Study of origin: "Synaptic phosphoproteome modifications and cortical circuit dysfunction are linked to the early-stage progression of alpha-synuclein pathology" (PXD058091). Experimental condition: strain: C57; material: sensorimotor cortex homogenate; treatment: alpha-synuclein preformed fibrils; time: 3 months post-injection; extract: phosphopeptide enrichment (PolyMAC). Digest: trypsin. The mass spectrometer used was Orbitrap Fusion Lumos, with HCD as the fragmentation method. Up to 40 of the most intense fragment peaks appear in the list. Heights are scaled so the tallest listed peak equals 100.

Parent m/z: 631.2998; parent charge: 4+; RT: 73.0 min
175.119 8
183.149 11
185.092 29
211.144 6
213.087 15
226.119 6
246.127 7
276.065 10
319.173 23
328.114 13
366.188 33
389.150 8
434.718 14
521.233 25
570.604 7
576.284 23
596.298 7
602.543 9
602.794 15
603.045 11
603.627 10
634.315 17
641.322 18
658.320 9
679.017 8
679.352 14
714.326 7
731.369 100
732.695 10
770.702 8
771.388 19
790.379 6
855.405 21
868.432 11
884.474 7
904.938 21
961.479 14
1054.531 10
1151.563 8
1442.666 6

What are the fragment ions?
y1 +R = 175.119 | y3 +GS = 319.173 | y5 +SD = 521.233 | y6 +L = 634.315 | y7 +P = 731.369 | y7++ = 366.188 | y8 +H = 868.432 | y8++ = 434.718 | y10 +PW = 1151.563 | y10++ = 576.284 | y15++ = 855.405 | y15+++ = 570.604 | y16++ +V = 904.938 | y16+++ = 603.627 | y17++ +L = 961.479 | y17+++ = 641.322 | y18+++ +L = 679.017 | y20+++ +DC[Carbamidomethyl] = 770.702 | y21++++ +P = 602.543 | b2 +DP = 213.087 | b3 +D = 328.114 | a2 = 185.092 | internal PL-CO = 183.149 | internal PL = 211.144 | internal DC[Carbamidomethyl] = 276.065 | internal DC[Carbamidomethyl]L = 389.150 | y21++++ 13C = 602.794 | y21++++ 13C2 = 603.045 | y18+++ 13C = 679.352

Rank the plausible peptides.
DPDC[Carbamidomethyl]LLVATDRDPWHPLSDGSR (confidence 99%)